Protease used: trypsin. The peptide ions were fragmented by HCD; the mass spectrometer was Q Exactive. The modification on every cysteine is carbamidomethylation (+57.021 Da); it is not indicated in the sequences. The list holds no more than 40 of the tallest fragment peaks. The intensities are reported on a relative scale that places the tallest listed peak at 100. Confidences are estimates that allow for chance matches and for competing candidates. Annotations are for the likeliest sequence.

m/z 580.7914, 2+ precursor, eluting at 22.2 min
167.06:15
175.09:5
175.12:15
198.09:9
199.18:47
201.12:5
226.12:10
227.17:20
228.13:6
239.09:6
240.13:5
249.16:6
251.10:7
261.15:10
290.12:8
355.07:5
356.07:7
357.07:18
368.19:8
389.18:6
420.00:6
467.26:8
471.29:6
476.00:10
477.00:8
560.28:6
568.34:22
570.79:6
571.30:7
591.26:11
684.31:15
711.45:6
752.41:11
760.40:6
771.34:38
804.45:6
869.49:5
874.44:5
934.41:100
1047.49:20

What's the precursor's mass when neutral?
1159.568 Da; that is (m/z − 1.00728) times 2.

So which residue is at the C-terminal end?
Residue: arginine (R).

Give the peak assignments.
175.12: y1, 199.18: a2, 227.17: b2, 251.10: int(YS), 684.31: y5, 771.34: y6, 934.41: y7, 1047.49: y8

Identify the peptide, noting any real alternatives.
ILYSSCYVR 99%

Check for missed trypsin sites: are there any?
Zero.

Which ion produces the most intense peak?
The annotation at m/z 934.41 is y7, which stands for the last 7 residues (YSSCYVR), charge 1+.